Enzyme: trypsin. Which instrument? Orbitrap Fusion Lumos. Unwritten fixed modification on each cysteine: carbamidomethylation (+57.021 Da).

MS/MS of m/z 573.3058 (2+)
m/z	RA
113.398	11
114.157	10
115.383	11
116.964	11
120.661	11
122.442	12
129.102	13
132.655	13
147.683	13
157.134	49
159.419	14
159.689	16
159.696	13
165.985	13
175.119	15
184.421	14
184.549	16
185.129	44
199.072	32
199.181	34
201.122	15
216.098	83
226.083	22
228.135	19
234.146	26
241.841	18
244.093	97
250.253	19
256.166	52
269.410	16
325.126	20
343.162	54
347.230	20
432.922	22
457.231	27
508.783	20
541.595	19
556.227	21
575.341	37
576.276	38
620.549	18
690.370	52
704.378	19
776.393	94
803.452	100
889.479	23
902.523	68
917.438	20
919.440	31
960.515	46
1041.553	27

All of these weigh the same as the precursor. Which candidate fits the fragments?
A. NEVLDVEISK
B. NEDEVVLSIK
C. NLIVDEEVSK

A (NEVLDVEISK). Looking at matched b and y ions, we get 8 for A, 3 for B and 2 for C.

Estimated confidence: 99%
Fragment matches: 803.452 = y7; 244.093 = b2; 216.098 = a2; 902.523 = y8; 343.162 = b3; 690.370 = y6; 575.341 = y5; 457.231 = internal EVLD; 234.146 = y2; 226.083 = b2-H2O; 347.230 = y3; 129.102 = y1-H2O